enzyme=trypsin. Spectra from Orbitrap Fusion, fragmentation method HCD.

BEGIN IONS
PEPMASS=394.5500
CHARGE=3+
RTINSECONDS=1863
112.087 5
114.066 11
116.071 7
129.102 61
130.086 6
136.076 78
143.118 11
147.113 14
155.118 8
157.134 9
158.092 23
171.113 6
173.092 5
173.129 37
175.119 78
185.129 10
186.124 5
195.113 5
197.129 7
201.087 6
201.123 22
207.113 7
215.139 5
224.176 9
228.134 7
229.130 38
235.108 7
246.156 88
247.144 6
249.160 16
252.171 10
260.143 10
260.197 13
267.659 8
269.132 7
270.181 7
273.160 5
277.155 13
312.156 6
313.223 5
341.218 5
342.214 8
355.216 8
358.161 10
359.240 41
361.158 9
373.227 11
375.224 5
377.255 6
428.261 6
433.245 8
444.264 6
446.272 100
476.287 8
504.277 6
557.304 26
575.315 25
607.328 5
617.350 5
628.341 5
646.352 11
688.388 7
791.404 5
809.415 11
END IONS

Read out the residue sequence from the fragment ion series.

The precursor's neutral mass is 1180.628 Da, given m/z 394.5500 and charge 3+.

Reading from the C-terminal end, the y series starts at water plus a proton (19.018):
y1 175.119: +156.101 = R
y2 246.156: +71.037 = A
y3 359.240: +113.084 = L/I
y4 446.272: +87.032 = S
y5 575.315: +129.043 = E
y6 646.352: +71.037 = A
y7 809.415: +163.063 = Y
From: last y ion; to: whole peptide (MH+); difference: 372.22 = an open gap

b ladder, read from the N-terminal end, beginning with a proton (1.007):
b2 260.143: +259.136 = a gap (could be K + M, in either order)
b3 373.227: +113.084 = L/I
b5 607.328: +234.101 = a gap (could be A + Y, or F + S, or H + P, in either order)

Combined: [gap 259.136]LYAESLAR. These steps give only the mass of each gap. L = Leu or Ile.

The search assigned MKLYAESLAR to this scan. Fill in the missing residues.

259.136 Da is MK, whose residues add up to 259.135.
Its calculated mass is 1180.627 Da, and the precursor gives 1180.628.

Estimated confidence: 99%
Peaks accounted for: 175.119: y1, 246.156: y2, 359.240: y3, 446.272: y4, 575.315: y5, 646.352: y6, 809.415: y7, 260.143: b2, 373.227: b3, 607.328: b5, 158.092: y1-17, 229.130: y2-17, 342.214: y3-17, 428.261: y4-18, 557.304: y5-18, 628.341: y6-18, 791.404: y7-18, 355.216: b3-18, 157.134: int(LA-28), 173.092: int(AE-28), 173.129: int(SL-28), 185.129: int(LA), 201.087: int(AE), 201.123: int(SL), 207.113: int(YA-28), 235.108: int(YA), 249.160: int(LY-28), 277.155: int(LY), 476.287: int(KLYA), 112.087: Imm-R-17, 136.076: Imm-Y